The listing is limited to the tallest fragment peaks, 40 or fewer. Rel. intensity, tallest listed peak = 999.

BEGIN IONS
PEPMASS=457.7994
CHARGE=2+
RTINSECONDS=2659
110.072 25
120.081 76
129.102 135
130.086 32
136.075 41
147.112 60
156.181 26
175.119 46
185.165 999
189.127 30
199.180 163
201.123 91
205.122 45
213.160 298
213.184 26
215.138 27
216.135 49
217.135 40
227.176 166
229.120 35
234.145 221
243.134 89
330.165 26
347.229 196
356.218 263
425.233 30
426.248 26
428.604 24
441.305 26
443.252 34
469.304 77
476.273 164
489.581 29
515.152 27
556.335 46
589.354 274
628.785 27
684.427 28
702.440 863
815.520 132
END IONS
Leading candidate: VILLELSK
Confidence: 99%
Other candidates: nothing close
Modified residues: none
Molecular formula: C43H79N9O12
Matched intensity: 87%
Bond coverage: 7 of 7
Observed mass: 913.584 Da
Order taken from the database: none
What each peak is: 185.165 a2; 702.440 y6; 213.160 b2; 589.354 y5; 356.218 int. LLE; 234.145 y2; 347.229 y3; 227.176 int. IL; 476.273 y4; 199.180 int. IL-CO; 129.102 y1-H2O; 815.520 y7; 201.123 int. LS; 243.134 int. LE; 469.304 int. ILLE; 147.112 y1; 216.135 y2-H2O; 443.252 int. LELS; 130.086 y1-NH3; 684.427 y6-H2O; 215.138 int. LE-CO; 330.165 int. ELS

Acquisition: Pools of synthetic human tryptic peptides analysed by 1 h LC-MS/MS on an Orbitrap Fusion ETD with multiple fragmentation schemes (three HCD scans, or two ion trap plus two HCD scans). Sample conditions: run type: standard. Frag. method: HCD. Material: synthetic peptides.